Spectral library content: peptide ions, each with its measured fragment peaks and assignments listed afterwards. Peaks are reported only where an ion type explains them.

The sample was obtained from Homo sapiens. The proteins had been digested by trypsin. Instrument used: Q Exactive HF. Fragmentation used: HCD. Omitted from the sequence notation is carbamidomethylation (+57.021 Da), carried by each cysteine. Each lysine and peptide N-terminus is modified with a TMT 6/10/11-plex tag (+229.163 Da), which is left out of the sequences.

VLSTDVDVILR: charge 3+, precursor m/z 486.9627
158.092 | 17 <y(1)-NH3>
175.119 | 79 <y(1)>
185.165 | 7 <internal-VI-CO>
187.108 | 42 <internal-DV-CO>
213.160 | 9 <internal-VI>
215.103 | 30 <internal-DV>
230.170 | 64 <intact tag>
271.176 | 38 <y(2)-NH3>
288.203 | 27 <y(2)>
301.243 | 37 <a(1)>
328.186 | 8 <internal-DVI>
329.238 | 86 <b(1)>
384.261 | 9 <y(3)-NH3>
401.287 | 42 <y(3)>
414.328 | 7 <a(2)>
442.322 | 58 <b(2)>
500.355 | 70 <y(4)>
511.344 | 26 <b(3)-H2O>
529.355 | 32 <b(3)>
612.392 | 20 <b(4)-H2O>
615.382 | 80 <y(5)>
630.402 | 10 <b(4)>
714.451 | 13 <y(6)>
745.429 | 100 <b(5)>
959.524 | 12 <b(7)>
Est. probability: 0.99